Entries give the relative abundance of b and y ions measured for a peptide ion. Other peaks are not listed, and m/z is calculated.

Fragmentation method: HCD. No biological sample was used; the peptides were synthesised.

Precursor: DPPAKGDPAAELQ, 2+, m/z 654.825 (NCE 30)
147.076 100 <y1>
213.087 14 <b2>
260.160 55 <y2>
310.140 5 <b3>
381.177 3 <b4>
389.203 3 <y3>
389.690 4 <b8²⁺>
425.209 17 <b9²⁺>
460.727 31 <b10²⁺>
525.249 24 <b11²⁺>
566.293 18 <b6>
581.791 6 <b12²⁺>
597.312 5 <y12²⁺>
628.330 6 <y6>
681.320 10 <b7>
849.410 14 <b9>
920.447 27 <b10>
1049.490 56 <b11>
1096.563 8 <y11>
1162.574 22 <b12>

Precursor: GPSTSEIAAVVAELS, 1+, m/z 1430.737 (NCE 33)
155.081 12 <b2>
219.134 3 <y2>
242.114 18 <b3>
343.161 29 <b4>
430.193 13 <b5>
559.236 50 <b6>
672.320 56 <b7>
743.357 66 <b8>
814.394 100 <b9>
913.463 65 <b10>
1012.531 17 <b11>
1083.568 8 <b12>
1212.611 6 <b13>

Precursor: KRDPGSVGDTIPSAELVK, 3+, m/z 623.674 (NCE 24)
147.113 3 <y1>
370.706 7 <b7²⁺>
372.219 29 <y7²⁺>
399.217 3 <b8²⁺>
400.230 8 <b3>
428.761 2 <y8²⁺>
456.730 13 <b9²⁺>
507.254 26 <b10²⁺>
563.796 75 <b11²⁺>
641.337 2 <b6>
646.377 2 <y6>
735.396 8 <y15²⁺>
740.405 3 <b7>
743.430 100 <y7>
755.878 2 <b15²⁺>
797.426 1 <b8>
812.420 3 <b16²⁺>
856.514 4 <y8>
861.955 3 <b17²⁺>
912.453 3 <b9>
957.562 5 <y9>
1013.501 4 <b10>
1072.589 2 <y10>
1126.585 8 <b11>
1129.610 5 <y11>

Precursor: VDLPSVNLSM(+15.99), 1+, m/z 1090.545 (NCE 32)
166.053 15 <y1>
215.103 8 <b2>
253.085 100 <y2>
328.187 30 <b3>
366.169 11 <y3>
480.212 30 <y4>
512.271 13 <b5>
579.281 11 <y5>
611.340 16 <b6>
725.383 49 <b7>
763.365 81 <y7>
838.467 28 <b8>
876.450 15 <y8>
925.499 9 <b9>

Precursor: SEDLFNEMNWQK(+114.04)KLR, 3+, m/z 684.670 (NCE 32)
175.119 22 <y1>
217.082 66 <b2>
288.203 21 <y2>
332.109 100 <b3>
416.298 18 <y3>
445.193 7 <b4>
486.791 6 <y6²⁺>
543.812 13 <y7²⁺>
592.261 2 <b5>
609.332 25 <y8²⁺>
658.436 23 <y4>
673.854 25 <y9²⁺>
730.875 66 <y10²⁺>
786.494 29 <y5>
804.409 93 <y11²⁺>
860.951 24 <y12²⁺>
918.465 56 <y13²⁺>
972.574 28 <y6>
982.986 1 <y14²⁺>
1086.617 39 <y7>
1217.657 23 <y8>
1346.700 11 <y9>
1460.743 8 <y10>
1607.811 1 <y11>

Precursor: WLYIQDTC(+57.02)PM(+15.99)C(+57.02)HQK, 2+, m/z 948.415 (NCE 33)
147.113 3 <y1>
275.171 4 <y2>
300.171 100 <b2>
412.230 13 <y3>
463.234 49 <b3>
572.261 10 <y4>
576.318 3 <b4>
660.760 4 <y10²⁺>
704.377 2 <b5>
717.302 5 <y11²⁺>
719.296 2 <y5>
798.834 8 <y12²⁺>
816.349 38 <y6>
855.376 3 <y13²⁺>
976.380 8 <y7>
1077.427 16 <y8>
1192.454 19 <y9>
1320.513 14 <y10>
1433.597 9 <y11>
1596.660 6 <y12>

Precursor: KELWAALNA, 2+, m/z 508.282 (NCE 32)
204.098 43 <y2>
258.145 6 <b2>
314.676 2 <b5²⁺>
317.182 5 <y3>
350.195 1 <b6²⁺>
371.229 11 <b3>
557.308 11 <b4>
628.345 42 <b5>
699.382 100 <b6>
812.466 43 <b7>
926.509 4 <b8>